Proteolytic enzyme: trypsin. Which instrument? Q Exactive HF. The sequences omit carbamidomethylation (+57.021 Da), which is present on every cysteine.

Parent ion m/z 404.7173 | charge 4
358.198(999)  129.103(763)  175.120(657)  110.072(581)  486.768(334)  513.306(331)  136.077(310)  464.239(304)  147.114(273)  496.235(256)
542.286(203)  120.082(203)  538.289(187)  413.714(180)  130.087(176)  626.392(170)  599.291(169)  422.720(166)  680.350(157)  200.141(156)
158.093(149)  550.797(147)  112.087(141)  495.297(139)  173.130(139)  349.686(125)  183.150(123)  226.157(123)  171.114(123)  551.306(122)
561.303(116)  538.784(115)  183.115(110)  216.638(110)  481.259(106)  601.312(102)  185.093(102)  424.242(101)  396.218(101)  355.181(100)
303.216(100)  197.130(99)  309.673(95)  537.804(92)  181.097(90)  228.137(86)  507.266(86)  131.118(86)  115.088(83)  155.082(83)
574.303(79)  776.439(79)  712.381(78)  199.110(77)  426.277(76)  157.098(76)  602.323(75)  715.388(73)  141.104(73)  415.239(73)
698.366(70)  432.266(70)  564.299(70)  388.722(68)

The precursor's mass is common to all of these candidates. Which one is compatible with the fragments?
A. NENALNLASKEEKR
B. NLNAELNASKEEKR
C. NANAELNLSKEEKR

B - NLNAELNASKEEKR.

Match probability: 99%
Peak labels: 112.087 R-NH3 immonium | 158.093 y1-NH3 | 175.120 y1 | 200.141 a2 | 228.137 b2 | 303.216 y2 | 388.722 y6^2 | 415.239 y3-NH3 | 424.242 y7^2 | 432.266 y3 | 481.259 y8^2 | 537.804 y9^2 | 561.303 y4 | 602.323 y10^2 | 712.381 b13-H2O^2 | 776.439 y6